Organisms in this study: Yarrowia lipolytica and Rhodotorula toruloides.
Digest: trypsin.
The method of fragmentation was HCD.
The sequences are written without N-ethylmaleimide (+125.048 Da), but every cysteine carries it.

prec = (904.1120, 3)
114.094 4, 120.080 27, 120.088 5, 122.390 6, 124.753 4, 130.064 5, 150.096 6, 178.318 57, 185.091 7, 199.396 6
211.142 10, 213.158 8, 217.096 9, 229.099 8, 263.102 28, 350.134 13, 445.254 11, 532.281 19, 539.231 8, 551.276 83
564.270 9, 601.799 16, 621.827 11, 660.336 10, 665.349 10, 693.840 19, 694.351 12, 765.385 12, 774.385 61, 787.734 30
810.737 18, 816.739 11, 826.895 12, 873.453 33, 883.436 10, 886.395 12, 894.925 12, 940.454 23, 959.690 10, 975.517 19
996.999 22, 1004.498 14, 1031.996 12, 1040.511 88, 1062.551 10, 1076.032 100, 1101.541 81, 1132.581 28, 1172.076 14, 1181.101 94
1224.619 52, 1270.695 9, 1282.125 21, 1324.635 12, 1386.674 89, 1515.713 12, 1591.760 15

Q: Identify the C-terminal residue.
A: Arginine (R).

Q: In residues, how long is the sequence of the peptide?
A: 25 amino acid residues.

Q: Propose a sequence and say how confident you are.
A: FDSPLASLNLHEPSTPMVNQSAAQR
Certainty: near certain

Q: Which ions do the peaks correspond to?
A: y20++ 1076.032 | y22++ 1181.101 | y13 1386.674 | y19++ 1040.511 | y10++ 551.276 | y10 1101.541 | y7 774.385 | y23++ 1224.619 | y8 873.453 | y22+++ 787.734 | b2 263.102 | y21++ 1132.581 | imm. F 120.080 | y17++ 940.454 | y18++ 996.999 | y24++ 1282.125 | y5 532.281 | y13++ 693.840 | y11++ 601.799 | b15-H2O 1591.760 | y9 1004.498 | b3 350.134 | y15++ 826.895 | b12 1324.635 | y14 1515.713 | y19-NH3++ 1031.996 | y4 445.254 | y16++ 883.436 | y6 660.336 | int. PL 211.142 | int. PM 229.099 | int. SP 185.091